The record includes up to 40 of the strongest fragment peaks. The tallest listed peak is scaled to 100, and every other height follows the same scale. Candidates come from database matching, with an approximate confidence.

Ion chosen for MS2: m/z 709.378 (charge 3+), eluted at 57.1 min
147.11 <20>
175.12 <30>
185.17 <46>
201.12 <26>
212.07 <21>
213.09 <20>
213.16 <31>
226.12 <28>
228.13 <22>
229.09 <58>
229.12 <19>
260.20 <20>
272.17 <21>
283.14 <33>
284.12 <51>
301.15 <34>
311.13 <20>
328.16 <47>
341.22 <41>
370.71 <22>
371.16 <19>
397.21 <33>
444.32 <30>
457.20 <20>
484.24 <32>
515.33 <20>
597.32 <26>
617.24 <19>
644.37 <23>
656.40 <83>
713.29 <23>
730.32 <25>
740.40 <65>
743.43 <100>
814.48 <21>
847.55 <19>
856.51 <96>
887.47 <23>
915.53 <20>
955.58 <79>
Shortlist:
  NNVEC[+57.0215]IIGN[+0.9840]GVVLSPDALLK [0.90]
Elemental formula: C92H156N24O31S; Monoisotopic mass: 2125.1089 Da; Share of listed intensity explained: 65%; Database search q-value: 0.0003; Precursor neutral mass: 2125.112 Da; Order not shown by the fragments: I7-V11, P15-D16, A17-L18
Peak labels:
y7	743.43
y8	856.51
y6	656.40
y9	955.58
b2	229.09
internal PDA	284.12
b3	328.16
internal VL-CO	185.17
internal PDAL	397.21
internal VL	213.16
y4	444.32
internal LS	201.12
b6	730.32
b6-NH3	713.29
b2-NH3	212.07
b4	457.20
internal PD	213.09
b3-NH3	311.13
y2	260.20
y1	147.11
internal VE	229.12
b5	617.24
internal SPDA	371.16

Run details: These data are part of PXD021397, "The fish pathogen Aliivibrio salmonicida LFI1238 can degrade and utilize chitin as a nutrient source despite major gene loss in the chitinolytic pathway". The sample analysed here came from Aliivibrio salmonicida LFI1238. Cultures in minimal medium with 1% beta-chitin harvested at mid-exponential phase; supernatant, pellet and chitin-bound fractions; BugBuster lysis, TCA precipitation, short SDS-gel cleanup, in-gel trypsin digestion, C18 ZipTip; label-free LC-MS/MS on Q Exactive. Conditions of this sample: strain: LFI1238; medium: minimal medium with 1% beta-chitin as sole carbon source; time: mid-exponential phase. enzyme=trypsin. Mass spectrometer Q Exactive, fragmentation HCD.